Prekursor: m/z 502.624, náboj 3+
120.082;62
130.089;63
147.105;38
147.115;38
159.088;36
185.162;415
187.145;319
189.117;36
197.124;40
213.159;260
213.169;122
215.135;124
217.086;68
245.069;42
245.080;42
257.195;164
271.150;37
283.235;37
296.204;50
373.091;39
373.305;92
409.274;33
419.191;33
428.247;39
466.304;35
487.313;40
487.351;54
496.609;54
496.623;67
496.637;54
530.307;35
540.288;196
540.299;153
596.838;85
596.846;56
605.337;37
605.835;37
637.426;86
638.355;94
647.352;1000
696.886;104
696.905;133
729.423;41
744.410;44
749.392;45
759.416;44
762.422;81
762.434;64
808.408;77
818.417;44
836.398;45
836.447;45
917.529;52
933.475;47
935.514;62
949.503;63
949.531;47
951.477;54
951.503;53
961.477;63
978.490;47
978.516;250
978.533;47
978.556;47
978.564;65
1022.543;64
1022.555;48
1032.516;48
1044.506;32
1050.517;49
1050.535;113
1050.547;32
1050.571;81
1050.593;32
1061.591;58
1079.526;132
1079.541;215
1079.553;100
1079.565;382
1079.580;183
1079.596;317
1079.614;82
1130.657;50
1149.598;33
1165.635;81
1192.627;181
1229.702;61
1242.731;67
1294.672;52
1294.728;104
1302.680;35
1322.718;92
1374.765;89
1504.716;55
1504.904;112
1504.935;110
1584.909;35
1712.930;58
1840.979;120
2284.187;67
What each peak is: 147.115: y1; 762.422: y7; 978.516: y9; 1079.565: y10; 540.288: y10++; 1192.627: y11; 596.838: y11++; 647.352: y12++; 696.886: y13++; 213.159: b2; 130.089: y1-NH3; 961.477: y9-NH3; 638.355: y12-H2O++; 1374.765: y13-H2O; 409.274: b4-H2O; 185.162: a2; 496.623: precursor-H2O+++; 419.191: internal-TLTC; 120.082: immonium F
Sequences that fit:
1. LVTLTCLARGFSPK, 99%
Modifications: none | Chemical formula: C68H116N18O18S | Calculated monoisotopic mass: 1504.8436 Da | Share of listed intensity explained: 37% | Bond coverage: 7 of 13 | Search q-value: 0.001

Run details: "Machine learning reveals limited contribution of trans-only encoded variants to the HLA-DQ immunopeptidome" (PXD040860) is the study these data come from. The biological source of the sample is Homo sapiens. Experimental condition: run type: fraction series; strain: IHW09043; material: HLA-homozygous B lymphoblastoid cells; medium: RPMI with 15% fetal bovine serum and sodium pyruvate; extract: HLA-DQ-bound peptides (SPVL3 antibody affinity eluate); fraction: RP-HPLC fraction 24. Peptides analyzed as is, no protease digest. Acquisition was done on TripleTOF 5600.